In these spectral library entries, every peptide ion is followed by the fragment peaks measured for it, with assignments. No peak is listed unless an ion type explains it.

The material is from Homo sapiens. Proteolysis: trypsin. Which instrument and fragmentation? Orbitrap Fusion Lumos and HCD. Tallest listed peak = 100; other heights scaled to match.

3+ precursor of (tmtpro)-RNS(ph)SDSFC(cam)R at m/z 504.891
120.081 3 imm F
158.092 3 y1-NH3
175.119 8 y1
231.161 3 b1++
288.182 3 b2++
318.122 3 y2-NH3
322.693 11 b3-H3PO4++
335.149 3 y2
366.209 3 b4-H3PO4++
423.723 9 b5-H3PO4++
467.239 4 b6-H3PO4++
472.231 100 p-H3PO4+++
472.711 4 b5++
482.217 4 y3
498.886 2 p-H2O+++
499.217 2 p-NH3+++
507.222 2 b6-H2O++
540.773 4 b7-H3PO4++
558.331 2 b2-NH3
569.249 22 y4
620.785 3 b8-H3PO4++
684.275 6 y5
771.307 10 y6
840.327 5 y7-H3PO4
954.370 4 y8-H3PO4
Confidence: high

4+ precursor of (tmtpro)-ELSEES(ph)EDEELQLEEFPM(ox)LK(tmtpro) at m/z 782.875
120.081 21 imm F
215.139 6 internal-EL-CO
225.123 6 internal-EL-H2O
241.081 9 internal-EE-H2O
242.149 15 internal-LQ
243.133 15 internal-EL
245.076 9 internal-ED
245.095 21 internal-PM(ox)
259.092 20 internal-EE
353.181 7 internal-ELQ-H2O
354.165 8 internal-EEL-H2O
356.223 4 y3++
371.192 10 internal-ELQ
372.176 12 internal-EEL
372.750 17 y4-CH4SO++
374.119 9 internal-EDE
404.749 100 y4++
434.257 15 b1
451.320 54 y1
478.283 10 y5++
500.234 5 internal-EELQ
547.341 26 b2
564.404 47 y2
616.363 6 b3-H2O
634.372 24 b3
647.441 9 y3-CH4SO
711.439 13 y3
744.493 43 y4-CH4SO
745.405 5 b4-H2O
763.415 38 b4
808.491 67 y4
891.561 5 y5-CH4SO
892.457 18 b5
955.558 7 y5
961.478 12 b6-H3PO4
1090.520 20 b7-H3PO4
1205.546 12 b8-H3PO4
1334.589 7 b9-H3PO4
1463.631 13 b10-H3PO4
1561.607 5 b10
1576.715 8 b11-H3PO4
1577.716 9 b11-H3PO4 M+1
Confidence: high